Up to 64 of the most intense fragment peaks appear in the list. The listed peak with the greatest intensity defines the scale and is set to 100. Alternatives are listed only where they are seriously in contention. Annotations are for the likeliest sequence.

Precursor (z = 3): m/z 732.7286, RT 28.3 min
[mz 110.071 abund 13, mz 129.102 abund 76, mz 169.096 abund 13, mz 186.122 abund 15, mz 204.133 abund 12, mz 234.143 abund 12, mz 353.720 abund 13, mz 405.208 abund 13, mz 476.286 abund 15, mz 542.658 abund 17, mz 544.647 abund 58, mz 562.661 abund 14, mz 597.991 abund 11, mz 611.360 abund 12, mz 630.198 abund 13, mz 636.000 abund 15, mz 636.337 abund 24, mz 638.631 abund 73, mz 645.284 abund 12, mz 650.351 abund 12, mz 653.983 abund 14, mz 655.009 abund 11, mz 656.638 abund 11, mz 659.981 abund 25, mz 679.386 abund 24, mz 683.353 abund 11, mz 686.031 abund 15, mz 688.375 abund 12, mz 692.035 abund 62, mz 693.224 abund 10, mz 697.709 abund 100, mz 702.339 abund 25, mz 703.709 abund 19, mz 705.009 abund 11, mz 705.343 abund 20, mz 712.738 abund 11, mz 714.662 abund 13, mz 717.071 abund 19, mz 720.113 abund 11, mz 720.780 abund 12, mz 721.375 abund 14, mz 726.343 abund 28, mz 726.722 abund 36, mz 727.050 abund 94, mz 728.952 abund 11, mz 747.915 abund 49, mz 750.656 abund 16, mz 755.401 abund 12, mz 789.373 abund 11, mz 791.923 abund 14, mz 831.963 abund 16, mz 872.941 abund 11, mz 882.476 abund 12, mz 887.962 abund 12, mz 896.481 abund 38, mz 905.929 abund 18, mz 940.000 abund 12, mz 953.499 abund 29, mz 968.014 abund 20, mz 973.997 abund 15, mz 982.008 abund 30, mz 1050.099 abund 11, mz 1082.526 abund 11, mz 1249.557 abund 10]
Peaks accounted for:
234.143 → y2
405.208 → y4
702.339 → y7
1082.526 → y10
611.360 → b5
476.286 → b8++
679.386 → b11++
747.915 → b12++
831.963 → b14++
896.481 → b15++
953.499 → b16++
982.008 → b17++
353.720 → b6-H2O++
887.962 → b15-NH3++
726.722 → precursor-H2O+++
727.050 → precursor-NH3+++
110.071 → immonium H
What it could be:
* QRTPKIQVYSRHPAENGKS (99%)
Modifications: none
Elemental formula: C94H154N32O29
Precursor error: +3.7 ppm
Explained intensity: 31%
Backbone bonds with an ion: 9 of 18
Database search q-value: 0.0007
Organism: Homo sapiens

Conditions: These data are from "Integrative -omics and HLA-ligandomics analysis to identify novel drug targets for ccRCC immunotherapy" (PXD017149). Sample source (organism): Homo sapiens. Recorded for this sample: material: tumor tissue; clinical group: clear cell renal cell carcinoma; extract: HLA class II peptides (Tü39 and L243 immunoprecipitation). A protease was not used on the sample before the peptides were measured. Instrument and fragmentation method: LTQ Orbitrap, HCD.